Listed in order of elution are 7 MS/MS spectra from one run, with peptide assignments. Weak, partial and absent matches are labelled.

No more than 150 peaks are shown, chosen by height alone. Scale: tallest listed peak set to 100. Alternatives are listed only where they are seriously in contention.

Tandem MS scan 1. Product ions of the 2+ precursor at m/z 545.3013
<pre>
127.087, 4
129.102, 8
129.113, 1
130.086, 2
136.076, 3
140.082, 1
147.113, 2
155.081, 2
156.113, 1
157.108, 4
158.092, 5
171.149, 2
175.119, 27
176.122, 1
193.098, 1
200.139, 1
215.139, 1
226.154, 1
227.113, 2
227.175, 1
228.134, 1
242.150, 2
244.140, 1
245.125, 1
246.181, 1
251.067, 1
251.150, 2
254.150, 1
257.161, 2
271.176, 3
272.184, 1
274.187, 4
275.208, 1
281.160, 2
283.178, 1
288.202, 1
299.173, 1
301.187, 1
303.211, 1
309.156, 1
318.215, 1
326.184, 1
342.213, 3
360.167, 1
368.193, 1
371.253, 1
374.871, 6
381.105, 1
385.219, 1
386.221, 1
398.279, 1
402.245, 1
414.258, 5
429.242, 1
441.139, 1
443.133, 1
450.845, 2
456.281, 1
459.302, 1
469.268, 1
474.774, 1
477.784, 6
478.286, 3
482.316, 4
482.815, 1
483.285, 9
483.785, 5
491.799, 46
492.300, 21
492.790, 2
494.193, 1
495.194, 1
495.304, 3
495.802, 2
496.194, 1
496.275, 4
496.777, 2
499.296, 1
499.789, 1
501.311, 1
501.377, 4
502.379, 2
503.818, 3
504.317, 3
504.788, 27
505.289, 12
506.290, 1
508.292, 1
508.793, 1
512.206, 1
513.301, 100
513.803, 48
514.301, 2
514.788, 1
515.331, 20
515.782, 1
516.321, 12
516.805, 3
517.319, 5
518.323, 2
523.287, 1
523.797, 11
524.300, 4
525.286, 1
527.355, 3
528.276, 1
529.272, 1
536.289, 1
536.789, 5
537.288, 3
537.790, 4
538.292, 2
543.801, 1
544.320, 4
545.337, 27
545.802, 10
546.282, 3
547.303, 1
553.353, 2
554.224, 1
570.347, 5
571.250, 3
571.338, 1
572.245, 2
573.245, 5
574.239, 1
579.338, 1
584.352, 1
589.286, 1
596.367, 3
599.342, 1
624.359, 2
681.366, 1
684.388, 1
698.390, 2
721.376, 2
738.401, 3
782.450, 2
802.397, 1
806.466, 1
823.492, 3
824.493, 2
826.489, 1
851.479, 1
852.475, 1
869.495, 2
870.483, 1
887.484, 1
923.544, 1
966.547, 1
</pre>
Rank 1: RK(carb)NM(ox)VNIR
Est. probability: 40%
Interpreted peaks:
129.113 → a1
157.108 → y1-H2O
158.092 → y1-NH3
175.119 → y1
176.122 → y1+i
271.176 → y2-NH3
288.202 → y2
385.219 → y3-NH3
402.245 → y3
414.258 → a3
501.311 → y4
513.301 → precursor-CH4SO^2
513.803 → precursor-CH4SO^2+i
514.301 → precursor-CH4SO^2+2i
525.286 → b4-CH4SO
536.289 → precursor-H2O^2
536.789 → precursor-NH3^2
537.288 → precursor-NH3^2+i
537.790 → precursor-NH3^2+2i
538.292 → precursor-NH3^2+3i
584.352 → y5-CH4SO
589.286 → b4
624.359 → b5-CH4SO
698.390 → y6-CH4SO
738.401 → b6-CH4SO
802.397 → b6
851.479 → b7-CH4SO
852.475 → b7-CH4SO+i
869.495 → y7-CH4SO

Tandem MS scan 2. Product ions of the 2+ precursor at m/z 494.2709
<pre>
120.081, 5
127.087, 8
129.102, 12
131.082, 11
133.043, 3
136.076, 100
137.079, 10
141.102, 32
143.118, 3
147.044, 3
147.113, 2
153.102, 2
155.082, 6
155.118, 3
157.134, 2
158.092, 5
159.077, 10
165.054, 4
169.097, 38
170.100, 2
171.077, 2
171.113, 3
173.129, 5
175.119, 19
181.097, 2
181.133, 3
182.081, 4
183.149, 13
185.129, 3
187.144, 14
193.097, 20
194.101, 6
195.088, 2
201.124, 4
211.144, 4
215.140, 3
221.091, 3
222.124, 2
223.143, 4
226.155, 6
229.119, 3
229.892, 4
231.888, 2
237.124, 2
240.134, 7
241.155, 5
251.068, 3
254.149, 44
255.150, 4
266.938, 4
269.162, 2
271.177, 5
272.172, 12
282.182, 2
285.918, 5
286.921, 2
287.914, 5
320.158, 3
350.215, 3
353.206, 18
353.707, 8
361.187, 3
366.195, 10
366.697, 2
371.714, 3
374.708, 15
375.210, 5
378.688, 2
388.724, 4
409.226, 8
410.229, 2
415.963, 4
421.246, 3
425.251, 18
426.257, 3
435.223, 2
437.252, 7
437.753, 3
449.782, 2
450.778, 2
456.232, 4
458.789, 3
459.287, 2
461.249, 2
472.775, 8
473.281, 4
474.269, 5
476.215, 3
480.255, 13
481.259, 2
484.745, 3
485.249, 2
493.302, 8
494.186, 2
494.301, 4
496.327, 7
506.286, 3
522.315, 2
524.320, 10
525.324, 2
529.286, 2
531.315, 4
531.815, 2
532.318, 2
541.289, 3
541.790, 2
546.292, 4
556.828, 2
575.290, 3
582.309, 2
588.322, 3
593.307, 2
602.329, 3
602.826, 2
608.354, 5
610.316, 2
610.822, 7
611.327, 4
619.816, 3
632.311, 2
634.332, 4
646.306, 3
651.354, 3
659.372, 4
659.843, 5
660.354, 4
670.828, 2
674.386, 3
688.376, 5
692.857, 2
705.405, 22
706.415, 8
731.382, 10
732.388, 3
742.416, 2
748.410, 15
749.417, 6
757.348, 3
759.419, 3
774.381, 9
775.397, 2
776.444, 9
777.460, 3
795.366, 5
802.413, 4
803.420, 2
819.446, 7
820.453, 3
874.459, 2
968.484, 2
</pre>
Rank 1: APAPK(carb)ASFR
Est. probability: 90%
Formula: C44H70N14O12
From protein: Adrenodoxin reductase (PTSG_00696, F2TX79)
Organism: Salpingoeca rosetta
Stretches of unproven order: A1-P2, A6-F8
Interpreted peaks:
120.081 → imm(F)
141.102 → a2
158.092 → y1-NH3
169.097 → b2
170.100 → b2+i
175.119 → y1
222.124 → b3-H2O
240.134 → b3
366.195 → y6-NH3^2
366.697 → y6-NH3^2+i
374.708 → y6^2
375.210 → y6^2+i
437.252 → int. PAPK(carb)
480.255 → y4
481.259 → y4+i
634.332 → y5-NH3
651.354 → y5
731.382 → y6-NH3
732.388 → y6-NH3+i
748.410 → y6
749.417 → y6+i
802.413 → y7-NH3
803.420 → y7-NH3+i
819.446 → y7
820.453 → y7+i

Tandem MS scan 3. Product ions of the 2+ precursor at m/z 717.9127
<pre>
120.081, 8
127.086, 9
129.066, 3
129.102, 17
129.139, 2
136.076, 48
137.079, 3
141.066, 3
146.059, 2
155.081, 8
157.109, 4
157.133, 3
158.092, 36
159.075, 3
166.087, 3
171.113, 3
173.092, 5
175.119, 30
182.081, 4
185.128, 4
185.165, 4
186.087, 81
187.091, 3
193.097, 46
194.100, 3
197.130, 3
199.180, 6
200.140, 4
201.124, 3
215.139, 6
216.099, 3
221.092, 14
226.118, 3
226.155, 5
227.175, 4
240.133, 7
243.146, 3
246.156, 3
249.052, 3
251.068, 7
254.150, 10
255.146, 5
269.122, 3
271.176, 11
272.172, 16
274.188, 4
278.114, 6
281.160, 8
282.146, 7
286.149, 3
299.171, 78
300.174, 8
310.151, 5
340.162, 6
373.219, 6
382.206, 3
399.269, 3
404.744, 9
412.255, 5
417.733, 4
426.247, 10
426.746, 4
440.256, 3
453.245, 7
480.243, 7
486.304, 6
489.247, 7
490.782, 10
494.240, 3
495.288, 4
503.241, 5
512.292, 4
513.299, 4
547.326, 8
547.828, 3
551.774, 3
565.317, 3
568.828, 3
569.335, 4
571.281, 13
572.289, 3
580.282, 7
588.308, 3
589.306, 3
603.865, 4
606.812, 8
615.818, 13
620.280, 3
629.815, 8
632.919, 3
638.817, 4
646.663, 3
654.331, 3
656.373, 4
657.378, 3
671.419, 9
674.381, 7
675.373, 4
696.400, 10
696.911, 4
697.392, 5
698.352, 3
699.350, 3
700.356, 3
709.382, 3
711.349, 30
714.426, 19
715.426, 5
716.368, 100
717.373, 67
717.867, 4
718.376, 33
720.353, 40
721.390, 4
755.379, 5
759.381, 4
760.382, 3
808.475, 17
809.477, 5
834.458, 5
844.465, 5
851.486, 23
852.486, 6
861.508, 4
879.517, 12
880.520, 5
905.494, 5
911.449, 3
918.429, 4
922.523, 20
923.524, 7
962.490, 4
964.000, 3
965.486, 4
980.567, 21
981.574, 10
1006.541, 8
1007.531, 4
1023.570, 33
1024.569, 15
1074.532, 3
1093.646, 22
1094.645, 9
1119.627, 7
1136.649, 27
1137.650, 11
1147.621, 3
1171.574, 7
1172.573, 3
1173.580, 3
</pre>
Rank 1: NAIITAHGK(carb)LTPR
Est. probability: 90%
Formula: C62H107N21O18
From protein: Uncharacterized protein (PTSG_00811, F2TXJ6)
Organism: Salpingoeca rosetta
Stretches of unproven order: N1-A2, G8-K9
Interpreted peaks:
155.081 → int. TA-H2O
157.109 → y1-H2O
157.133 → int. AI-CO
158.092 → a2
173.092 → int. TA
175.119 → y1
185.128 → int. AI
186.087 → b2
187.091 → b2+i
197.130 → int. IT-H2O
199.180 → int. II-CO
215.139 → int. IT
227.175 → int. II
255.146 → y2-NH3
271.176 → a3
272.172 → y2
281.160 → b3-H2O
282.146 → b3-NH3
299.171 → b3
300.174 → b3+i
310.151 → int. TAH
373.219 → y3
412.255 → b4
417.733 → y7-NH3^2
426.247 → y7^2
426.746 → y7^2+i
486.304 → y4
495.288 → b5-H2O
512.292 → y9^2
568.828 → y10^2
697.392 → y6-NH3
714.426 → y6
715.426 → y6+i
834.458 → y7-NH3
851.486 → y7
852.486 → y7+i
905.494 → y8-NH3
922.523 → y8
923.524 → y8+i
1006.541 → y9-NH3
1023.570 → y9
1024.569 → y9+i
1119.627 → y10-NH3
1136.649 → y10
1137.650 → y10+i

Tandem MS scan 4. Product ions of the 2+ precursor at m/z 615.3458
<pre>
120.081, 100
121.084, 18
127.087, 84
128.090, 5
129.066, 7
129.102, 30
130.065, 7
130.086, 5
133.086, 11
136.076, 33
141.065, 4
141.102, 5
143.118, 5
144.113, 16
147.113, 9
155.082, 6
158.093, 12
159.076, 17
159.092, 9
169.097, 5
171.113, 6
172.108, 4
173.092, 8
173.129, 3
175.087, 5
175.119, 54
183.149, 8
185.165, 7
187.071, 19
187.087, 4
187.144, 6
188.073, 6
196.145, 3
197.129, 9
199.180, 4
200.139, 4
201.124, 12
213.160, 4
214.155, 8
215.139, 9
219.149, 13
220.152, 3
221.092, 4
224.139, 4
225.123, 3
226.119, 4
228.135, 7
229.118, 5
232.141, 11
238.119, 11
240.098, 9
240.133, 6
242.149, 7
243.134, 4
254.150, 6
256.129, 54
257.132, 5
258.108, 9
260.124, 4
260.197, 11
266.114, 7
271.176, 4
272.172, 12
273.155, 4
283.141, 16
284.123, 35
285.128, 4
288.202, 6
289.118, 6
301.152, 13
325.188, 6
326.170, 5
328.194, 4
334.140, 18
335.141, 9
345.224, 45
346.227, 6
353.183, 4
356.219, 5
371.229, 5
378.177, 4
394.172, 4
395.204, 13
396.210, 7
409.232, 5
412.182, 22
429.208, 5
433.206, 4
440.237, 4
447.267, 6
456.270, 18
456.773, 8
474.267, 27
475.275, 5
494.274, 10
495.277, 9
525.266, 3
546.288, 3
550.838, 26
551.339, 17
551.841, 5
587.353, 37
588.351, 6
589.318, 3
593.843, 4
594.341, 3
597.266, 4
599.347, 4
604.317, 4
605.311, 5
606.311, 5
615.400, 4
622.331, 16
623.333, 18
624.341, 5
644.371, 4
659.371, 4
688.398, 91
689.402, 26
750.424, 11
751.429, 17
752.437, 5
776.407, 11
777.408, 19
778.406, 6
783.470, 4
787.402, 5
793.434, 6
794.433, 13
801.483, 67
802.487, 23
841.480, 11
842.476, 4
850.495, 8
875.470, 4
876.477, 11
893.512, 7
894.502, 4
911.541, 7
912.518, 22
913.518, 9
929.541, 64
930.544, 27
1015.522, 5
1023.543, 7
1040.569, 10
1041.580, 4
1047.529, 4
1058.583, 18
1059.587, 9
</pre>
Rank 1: (carb)-KEQLTLEGIR
Est. probability: 65%
Not ruled out: K(carb)EQLTLEGIR - 25%
The doubt is over which residue is modified.
From protein: RNA helicase (PTSG_07865, F2UGJ8)
Organism: Salpingoeca rosetta
Interpreted peaks (best match):
144.113 → a1
158.093 → y1-NH3
172.108 → b1
175.119 → y1
271.176 → y2-NH3
273.155 → a2
283.141 → b2-H2O
284.123 → b2-NH3
285.128 → b2-NH3+i
288.202 → y2
301.152 → b2
328.194 → y3-NH3
345.224 → y3
346.227 → y3+i
412.182 → b3-NH3
429.208 → b3
456.270 → y8-H2O^2
456.773 → y8-H2O^2+i
474.267 → y4
475.275 → y4+i
525.266 → b4-NH3
587.353 → y5
588.351 → y5+i
688.398 → y6
689.402 → y6+i
783.470 → y7-H2O
801.483 → y7
802.487 → y7+i
912.518 → y8-NH3
913.518 → y8-NH3+i
929.541 → y8
930.544 → y8+i
1040.569 → y9-H2O
1041.580 → y9-H2O+i
1058.583 → y9
1059.587 → y9+i

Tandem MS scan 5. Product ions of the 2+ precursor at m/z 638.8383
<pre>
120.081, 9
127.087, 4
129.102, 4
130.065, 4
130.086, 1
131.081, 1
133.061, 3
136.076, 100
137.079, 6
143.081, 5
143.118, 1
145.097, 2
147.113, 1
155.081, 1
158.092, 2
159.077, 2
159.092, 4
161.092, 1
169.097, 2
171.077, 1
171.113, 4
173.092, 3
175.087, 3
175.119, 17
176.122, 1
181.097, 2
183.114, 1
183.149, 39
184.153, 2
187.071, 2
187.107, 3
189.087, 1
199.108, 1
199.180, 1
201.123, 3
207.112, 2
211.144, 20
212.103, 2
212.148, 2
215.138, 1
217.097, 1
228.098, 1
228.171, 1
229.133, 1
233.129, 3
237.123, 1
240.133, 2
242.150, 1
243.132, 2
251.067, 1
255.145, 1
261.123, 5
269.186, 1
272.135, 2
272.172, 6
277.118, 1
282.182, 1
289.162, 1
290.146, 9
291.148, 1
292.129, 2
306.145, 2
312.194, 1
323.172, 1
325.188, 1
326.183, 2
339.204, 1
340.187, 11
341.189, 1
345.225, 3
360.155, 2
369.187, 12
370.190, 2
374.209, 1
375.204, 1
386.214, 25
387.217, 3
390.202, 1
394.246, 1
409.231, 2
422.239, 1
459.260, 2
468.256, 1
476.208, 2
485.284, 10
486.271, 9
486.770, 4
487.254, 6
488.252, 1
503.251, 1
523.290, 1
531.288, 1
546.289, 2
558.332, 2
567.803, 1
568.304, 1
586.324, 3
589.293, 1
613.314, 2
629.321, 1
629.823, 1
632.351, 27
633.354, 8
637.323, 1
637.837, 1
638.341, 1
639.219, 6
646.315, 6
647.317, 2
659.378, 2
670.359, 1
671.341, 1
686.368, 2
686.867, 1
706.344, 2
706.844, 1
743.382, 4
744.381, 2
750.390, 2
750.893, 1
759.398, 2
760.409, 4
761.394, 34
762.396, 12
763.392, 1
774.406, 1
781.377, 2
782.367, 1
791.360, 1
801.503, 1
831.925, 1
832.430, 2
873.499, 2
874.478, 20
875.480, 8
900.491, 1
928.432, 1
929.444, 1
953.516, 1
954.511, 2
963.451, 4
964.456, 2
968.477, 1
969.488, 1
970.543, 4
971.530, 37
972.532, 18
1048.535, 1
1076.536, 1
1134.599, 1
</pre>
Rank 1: AAYPLQ(deam)FVPNR
Est. probability: 99%
Formula: C60H89N15O16
From protein: phosphoenolpyruvate carboxykinase (ATP) (PTSG_03233, F2U4L5)
Organism: Salpingoeca rosetta
Stretches of unproven order: none
Interpreted peaks:
120.081 → imm(F)
136.076 → imm(Y)
137.079 → imm(Y)+i
143.081 → b2
158.092 → y1-NH3
175.119 → y1
176.122 → y1+i
183.149 → int. PL-CO
184.153 → int. PL-CO+i
211.144 → int. PL
212.103 → int. PN
212.148 → int. PL+i
215.138 → int. LQ(deam)-CO
233.129 → int. YP-CO
243.132 → int. LQ(deam)
261.123 → int. YP
272.135 → y2-NH3
277.118 → int. Q(deam)F
289.162 → y2
306.145 → b3
340.187 → int. PLQ(deam)
341.189 → int. PLQ(deam)+i
369.187 → y3-NH3
370.190 → y3-NH3+i
374.209 → int. YPL
386.214 → y3
387.217 → y3+i
390.202 → int. LQ(deam)F
468.256 → y4-NH3
485.284 → y4
486.271 → y8^2
486.770 → y8^2+i
487.254 → int. PLQ(deam)F
503.251 → int. YPLQ(deam)
567.803 → y9^2
568.304 → y9^2+i
586.324 → int. PLQ(deam)FV
632.351 → y5
633.354 → y5+i
761.394 → y6
762.396 → y6+i
874.478 → y7
875.480 → y7+i
954.511 → y8-NH3
971.530 → y8
972.532 → y8+i
1134.599 → y9

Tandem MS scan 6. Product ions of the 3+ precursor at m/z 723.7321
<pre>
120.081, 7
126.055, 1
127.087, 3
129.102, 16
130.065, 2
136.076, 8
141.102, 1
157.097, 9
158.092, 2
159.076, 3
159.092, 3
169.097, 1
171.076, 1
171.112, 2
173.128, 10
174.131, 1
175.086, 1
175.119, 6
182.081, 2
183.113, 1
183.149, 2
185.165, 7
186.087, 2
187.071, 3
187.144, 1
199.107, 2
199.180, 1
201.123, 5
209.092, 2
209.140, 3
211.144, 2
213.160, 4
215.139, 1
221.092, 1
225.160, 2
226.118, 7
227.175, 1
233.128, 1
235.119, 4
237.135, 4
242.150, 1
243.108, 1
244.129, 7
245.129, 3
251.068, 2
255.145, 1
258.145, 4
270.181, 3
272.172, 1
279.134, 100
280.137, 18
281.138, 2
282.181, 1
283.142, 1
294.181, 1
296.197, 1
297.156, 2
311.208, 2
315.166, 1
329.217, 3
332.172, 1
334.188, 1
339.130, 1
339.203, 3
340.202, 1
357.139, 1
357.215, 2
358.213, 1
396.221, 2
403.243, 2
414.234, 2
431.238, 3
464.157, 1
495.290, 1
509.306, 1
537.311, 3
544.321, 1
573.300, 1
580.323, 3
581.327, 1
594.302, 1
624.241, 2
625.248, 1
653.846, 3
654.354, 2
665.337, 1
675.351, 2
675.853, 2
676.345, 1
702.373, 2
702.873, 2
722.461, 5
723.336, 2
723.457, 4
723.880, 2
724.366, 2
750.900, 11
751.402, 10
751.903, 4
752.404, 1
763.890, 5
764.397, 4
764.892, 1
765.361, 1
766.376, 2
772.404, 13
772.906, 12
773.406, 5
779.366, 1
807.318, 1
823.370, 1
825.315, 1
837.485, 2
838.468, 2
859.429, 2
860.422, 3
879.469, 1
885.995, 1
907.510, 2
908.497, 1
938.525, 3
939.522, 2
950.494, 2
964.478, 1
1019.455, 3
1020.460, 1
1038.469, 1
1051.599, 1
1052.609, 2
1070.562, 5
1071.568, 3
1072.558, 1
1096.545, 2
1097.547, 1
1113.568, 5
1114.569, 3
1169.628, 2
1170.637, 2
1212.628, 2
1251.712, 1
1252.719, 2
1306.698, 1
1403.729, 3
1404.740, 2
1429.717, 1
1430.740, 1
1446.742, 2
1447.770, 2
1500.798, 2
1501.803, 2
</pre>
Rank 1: GVSLGVLPPHVYAIADK(carb)AYR
Est. probability: 75%
Interpreted peaks:
129.102 → a2
136.076 → imm(Y)
157.097 → b2
158.092 → y1-NH3
175.119 → y1
226.118 → b3-H2O
244.129 → b3
258.145 → int. SLG
270.181 → int. LGV
329.217 → a4
332.172 → int. PPH
334.188 → int. PHV
339.203 → b4-H2O
357.215 → b4
396.221 → b5-H2O
414.234 → b5
431.238 → y7-H2O^2
495.290 → b6-H2O
580.323 → y4
581.327 → y4+i
594.302 → int. PPHVY
665.337 → int. PPHVYA
675.351 → y11^2
675.853 → y11^2+i
763.890 → y13-NH3^2
764.397 → y13-NH3^2+i
764.892 → y13-NH3^2+2i
766.376 → y6
772.404 → y13^2
772.906 → y13^2+i
773.406 → y13^2+2i
879.469 → y7
907.510 → b18-H2O^2
950.494 → y8
1096.545 → y9-NH3
1097.547 → y9-NH3+i
1113.568 → y9
1114.569 → y9+i
1212.628 → y10
1429.717 → y12-NH3
1446.742 → y12

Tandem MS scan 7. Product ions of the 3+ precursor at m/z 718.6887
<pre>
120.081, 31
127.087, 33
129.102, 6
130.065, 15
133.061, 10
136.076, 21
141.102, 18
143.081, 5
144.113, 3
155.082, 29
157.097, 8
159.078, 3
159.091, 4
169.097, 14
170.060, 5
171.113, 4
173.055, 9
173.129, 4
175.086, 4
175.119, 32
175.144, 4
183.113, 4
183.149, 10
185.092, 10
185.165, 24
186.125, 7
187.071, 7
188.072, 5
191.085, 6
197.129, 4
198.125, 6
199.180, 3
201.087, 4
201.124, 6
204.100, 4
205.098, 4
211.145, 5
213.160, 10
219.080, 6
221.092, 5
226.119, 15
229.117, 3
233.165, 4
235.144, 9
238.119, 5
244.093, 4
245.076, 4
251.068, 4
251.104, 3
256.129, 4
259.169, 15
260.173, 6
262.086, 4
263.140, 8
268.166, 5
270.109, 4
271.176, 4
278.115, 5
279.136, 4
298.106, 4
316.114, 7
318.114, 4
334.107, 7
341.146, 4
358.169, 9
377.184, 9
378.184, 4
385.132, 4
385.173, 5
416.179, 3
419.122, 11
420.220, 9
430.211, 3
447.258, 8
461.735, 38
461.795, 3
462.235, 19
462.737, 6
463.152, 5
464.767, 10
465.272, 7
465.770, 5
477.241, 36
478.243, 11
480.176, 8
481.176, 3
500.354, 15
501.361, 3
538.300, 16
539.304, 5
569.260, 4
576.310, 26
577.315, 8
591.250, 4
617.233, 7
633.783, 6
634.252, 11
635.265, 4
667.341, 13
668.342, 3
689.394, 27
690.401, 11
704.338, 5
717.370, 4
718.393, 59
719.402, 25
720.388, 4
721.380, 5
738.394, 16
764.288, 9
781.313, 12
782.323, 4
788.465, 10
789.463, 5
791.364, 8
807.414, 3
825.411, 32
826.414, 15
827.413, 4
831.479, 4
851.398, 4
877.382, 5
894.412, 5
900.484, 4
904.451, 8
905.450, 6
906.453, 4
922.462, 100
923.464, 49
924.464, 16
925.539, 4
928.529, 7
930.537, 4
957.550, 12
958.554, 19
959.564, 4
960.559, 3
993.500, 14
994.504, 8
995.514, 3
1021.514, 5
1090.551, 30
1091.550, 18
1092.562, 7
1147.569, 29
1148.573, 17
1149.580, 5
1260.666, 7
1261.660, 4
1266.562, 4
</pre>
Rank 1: M(ox)ADEK(carb)FLLGPAPSAESYLR
Est. probability: 90%
Formula: C95H148N24O31S
From protein: Propionyl-CoA carboxylase alpha chain, mitochondrial (PTSG_01139, F2U0X4)
Organism: Salpingoeca rosetta
Stretches of unproven order: M1-A2, S13-A14, S16-L18
Interpreted peaks:
120.081 → imm(F)
136.076 → imm(Y)
155.082 → b2-CH4SO
175.119 → y1
191.085 → a2
219.080 → b2
226.119 → int. GPA
238.119 → int. APS-H2O
256.129 → int. APS
268.166 → int. LGP
270.109 → b3-CH4SO
271.176 → y2-NH3
298.106 → int. ADE-H2O
316.114 → int. ADE
334.107 → b3
385.173 → int. PSAE
416.179 → int. DEK(carb)
461.735 → y8^2
462.235 → y8^2+i
462.737 → y8^2+2i
463.152 → b4
538.300 → y4
539.304 → y4+i
634.252 → b5
635.265 → int. PSAESY
667.341 → y5
668.342 → y5+i
764.288 → b6-NH3
781.313 → b6
782.323 → b6+i
825.411 → y7
826.414 → y7+i
827.413 → y7+2i
877.382 → b7-NH3
894.412 → b7
904.451 → y8-H2O
905.450 → y8-H2O+i
906.453 → y8-H2O+2i
922.462 → y8
923.464 → y8+i
924.464 → y8+2i
993.500 → y9
994.504 → y9+i
995.514 → y9+2i
1090.551 → y10
1091.550 → y10+i
1092.562 → y10+2i
1147.569 → y11
1148.573 → y11+i
1149.580 → y11+2i
1260.666 → y12
1261.660 → y12+i

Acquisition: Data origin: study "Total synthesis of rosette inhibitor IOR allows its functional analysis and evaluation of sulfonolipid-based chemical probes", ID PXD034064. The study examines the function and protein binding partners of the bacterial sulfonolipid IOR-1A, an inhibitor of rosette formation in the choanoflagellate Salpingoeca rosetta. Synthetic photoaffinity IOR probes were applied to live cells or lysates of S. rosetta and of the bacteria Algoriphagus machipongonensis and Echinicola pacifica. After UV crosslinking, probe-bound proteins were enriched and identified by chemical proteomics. Proteolytic enzyme: trypsin.